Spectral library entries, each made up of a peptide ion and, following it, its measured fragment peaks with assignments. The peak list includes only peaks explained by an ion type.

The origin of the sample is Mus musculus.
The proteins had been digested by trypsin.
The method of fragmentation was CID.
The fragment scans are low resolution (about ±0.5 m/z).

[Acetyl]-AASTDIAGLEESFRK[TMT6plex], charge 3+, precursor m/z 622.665
340.35 126 y3++
355.15 39 b4-H2O
376.16 60 y1
383.83 101 y4++
448.11 77 y5++
488.01 42 b5
512.63 97 y6++
532.34 28 y2
569.37 76 y7++
585.07 185 y14+++ or b12-H2O++
588.89 38 y8-H2O++
597.99 999 y8++
601.12 183 b6
602.13 59 b6 iso1
616.74 226 p-H2O+++
633.15 294 y9++
672.12 245 b7
673.09 125 b7 iso1
690.06 136 y10++
746.08 44 b14++
747.54 276 y11++
798.33 109 y12++
841.87 138 y13++
Confidence: 99%

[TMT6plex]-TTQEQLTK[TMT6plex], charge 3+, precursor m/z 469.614
295.69 23 y3++
345.19 21 b4++
376.23 121 y1
377.26 19 y1 iso1
409.23 189 b5++
463.59 999 p-H2O+++
477.19 262 y2
478.27 36 y2 iso1
507.37 25 b7-H2O++
516.27 218 b7++
590.27 52 y3
817.39 111 b5
Confidence: 95%